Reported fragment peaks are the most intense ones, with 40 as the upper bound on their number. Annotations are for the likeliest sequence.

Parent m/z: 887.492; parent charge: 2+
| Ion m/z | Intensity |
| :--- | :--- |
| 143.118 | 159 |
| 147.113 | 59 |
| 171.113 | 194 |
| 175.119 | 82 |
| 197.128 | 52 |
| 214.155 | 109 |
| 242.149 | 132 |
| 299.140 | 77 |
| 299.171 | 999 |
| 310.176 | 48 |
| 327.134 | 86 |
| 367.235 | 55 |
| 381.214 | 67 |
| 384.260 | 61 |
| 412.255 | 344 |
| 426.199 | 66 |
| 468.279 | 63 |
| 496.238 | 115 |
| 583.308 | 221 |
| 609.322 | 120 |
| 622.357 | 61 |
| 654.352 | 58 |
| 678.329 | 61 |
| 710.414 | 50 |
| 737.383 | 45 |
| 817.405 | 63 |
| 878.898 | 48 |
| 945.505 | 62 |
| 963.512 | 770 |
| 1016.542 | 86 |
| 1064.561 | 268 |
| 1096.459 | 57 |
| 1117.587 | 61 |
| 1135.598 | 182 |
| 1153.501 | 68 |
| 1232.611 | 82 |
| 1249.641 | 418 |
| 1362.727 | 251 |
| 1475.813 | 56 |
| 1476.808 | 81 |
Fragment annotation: {"147.113": "y1 +K", "310.176": "y2 +Y", "381.214": "y3 +A", "496.238": "y4 +D", "609.322": "y5 +L", "963.512": "y9", "1064.561": "y10 +T", "1135.598": "y11 +A", "1249.641": "y12 +N", "1362.727": "y13 +I", "1475.813": "y14 +I", "171.113": "b2 +GI", "299.171": "b3 +Q", "412.255": "b4 +I", "710.414": "b7 +INA", "945.505": "y9-H2O", "1117.587": "y11-H2O", "1232.611": "y12-NH3", "622.357": "b6-NH3", "143.118": "a2", "384.260": "a4", "214.155": "internal-IQ-CO", "242.149": "internal-IQ", "468.279": "internal-PGSLL", "583.308": "internal-PGSLLD", "1476.808": "y14 isotope"}
Peptide matches:
1) GIQIINATPGSLLDAYK 0.99
Calculated mass: 1772.9672 Da
Protein match: 6-hydroxymethylpterin diphosphokinase MptE-like domain-containing protein (Bd1677, Q6MMF6)
Position in protein: 240-256
Protein's organism: Bdellovibrio bacteriovorus
Measured neutral mass: 1772.969 Da

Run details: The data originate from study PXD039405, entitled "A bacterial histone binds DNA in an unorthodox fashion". Sample details: organism: Bdellovibrio bacteriovorus; material: cells; extract: whole cell extract; method: Q Exactive, HCD, 120 min gradient. The protein sample was treated with trypsin for digestion. The fragmentation method was HCD.